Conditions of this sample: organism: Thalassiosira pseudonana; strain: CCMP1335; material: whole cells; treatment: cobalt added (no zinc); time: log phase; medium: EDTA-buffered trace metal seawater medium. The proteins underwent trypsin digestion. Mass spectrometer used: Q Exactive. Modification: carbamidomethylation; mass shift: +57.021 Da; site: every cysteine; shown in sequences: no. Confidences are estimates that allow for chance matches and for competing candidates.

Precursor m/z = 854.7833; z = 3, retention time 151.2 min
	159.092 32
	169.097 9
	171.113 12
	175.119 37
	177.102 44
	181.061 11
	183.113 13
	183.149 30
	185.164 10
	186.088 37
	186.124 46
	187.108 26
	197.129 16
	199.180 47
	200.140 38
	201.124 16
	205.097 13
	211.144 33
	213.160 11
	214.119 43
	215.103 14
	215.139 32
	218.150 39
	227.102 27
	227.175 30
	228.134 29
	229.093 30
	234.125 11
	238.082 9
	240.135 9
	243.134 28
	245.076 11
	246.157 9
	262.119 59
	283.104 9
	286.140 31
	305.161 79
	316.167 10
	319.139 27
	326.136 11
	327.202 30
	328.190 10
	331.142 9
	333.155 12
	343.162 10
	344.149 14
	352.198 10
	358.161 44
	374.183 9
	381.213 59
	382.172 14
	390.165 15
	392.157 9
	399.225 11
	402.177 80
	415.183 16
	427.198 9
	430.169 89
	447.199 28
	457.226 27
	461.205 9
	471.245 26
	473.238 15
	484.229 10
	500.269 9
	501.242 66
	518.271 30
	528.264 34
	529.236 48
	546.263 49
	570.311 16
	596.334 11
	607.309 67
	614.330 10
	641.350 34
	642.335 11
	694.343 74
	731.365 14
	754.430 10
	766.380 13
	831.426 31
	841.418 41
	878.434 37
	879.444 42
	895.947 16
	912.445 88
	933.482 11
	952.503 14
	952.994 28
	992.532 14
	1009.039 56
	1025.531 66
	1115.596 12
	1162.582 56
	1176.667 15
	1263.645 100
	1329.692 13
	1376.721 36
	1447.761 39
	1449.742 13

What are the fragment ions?
218.150 (y2) | 381.213 (y3) | 607.309 (y5) | 694.343 (y6) | 841.418 (y7) | 912.445 (y8) | 1025.531 (y9) | 1162.582 (y10) | 1263.645 (y11) | 1376.721 (y12) | 1447.761 (y13) | 831.426 (y15^2) | 895.947 (y16^2) | 952.503 (y17^2) | 1009.039 (y18^2) | 1115.596 (y20^2) | 186.088 (b3) | 333.155 (b4) | 447.199 (b5) | 546.263 (b6) | 200.140 (y2-H2O) | 201.124 (y2-NH3) | 430.169 (b5-NH3) | 528.264 (b6-H2O) | 529.236 (b6-NH3) | 641.350 (b7-H2O) | 642.335 (b7-NH3) | 754.430 (b8-H2O) | 305.161 (a4) | 518.271 (a6) | 171.113 (VA internal) | 177.102 (GF-CO internal) | 185.164 (VL-CO internal) | 186.124 (NV-CO internal) | 187.108 (DV-CO internal) | 197.129 (IT-H2O internal) | 199.180 (LL-CO internal) | 205.097 (GF internal) | 213.160 (VL internal) | 214.119 (NV internal) | 215.103 (DV internal) | 215.139 (IT internal) | 227.102 (PE internal) | 227.175 (LL internal) | 234.125 (FN-CO internal) | 243.134 (LE internal) | 245.076 (ED internal) | 262.119 (FN internal) | 286.140 (DVA internal) | 319.139 (GFN internal) | 327.202 (NVL internal) | 352.198 (ITH internal) | 358.161 (LED internal) | 390.165 (PEY internal) | 399.225 (DVAI internal) | 415.183 (EDVA internal) | 457.226 (LEDV internal) | 461.205 (FSPE internal) | 471.245 (LLED internal)

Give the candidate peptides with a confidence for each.
AGGFNVLLEDVAITHLAFSPEYAK, probability 99%

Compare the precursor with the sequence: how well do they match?
The m/z should be 854.7795 in theory, so the error is +4.5 ppm.

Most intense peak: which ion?
What appears at m/z 1263.645 is y11, namely the last 11 residues (THLAFSPEYAK), charge 1+.